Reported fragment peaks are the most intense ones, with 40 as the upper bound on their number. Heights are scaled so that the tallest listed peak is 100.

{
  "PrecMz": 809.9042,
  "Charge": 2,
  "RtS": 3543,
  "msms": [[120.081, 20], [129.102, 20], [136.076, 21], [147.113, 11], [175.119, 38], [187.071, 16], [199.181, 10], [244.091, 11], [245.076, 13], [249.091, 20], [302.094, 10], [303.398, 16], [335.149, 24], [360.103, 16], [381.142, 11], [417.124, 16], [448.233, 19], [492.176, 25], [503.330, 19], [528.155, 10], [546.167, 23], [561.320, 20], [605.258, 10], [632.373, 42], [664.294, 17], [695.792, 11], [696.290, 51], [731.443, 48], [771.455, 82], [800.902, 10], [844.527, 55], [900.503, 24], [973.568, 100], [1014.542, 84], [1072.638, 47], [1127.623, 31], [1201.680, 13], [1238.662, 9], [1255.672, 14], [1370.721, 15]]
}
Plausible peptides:
1. M[+15.9949]TDQINEPILLC[+57.0215]R | almost certain, 99%
Mods: oxidation on M1 and carbamidomethylation on C12; Calculated monoisotopic mass: 1617.7855 Da; Precursor error: +5.2 ppm; Explained intensity: 42%; Cleavages seen: 10 of 12
Labelled peaks:
1014.542  y8
771.455  y6
175.119  y1
1127.623  y9
492.176  b4
900.503  y7
335.149  y2
249.091  b2
561.320  y4
448.233  y3
1370.721  y11
1255.672  y10
244.091  int DQ
800.902  precursor-H2O^2+
605.258  b5
1238.662  y10-NH3

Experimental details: For digestion, trypsin was used. Method used for fragmentation: HCD.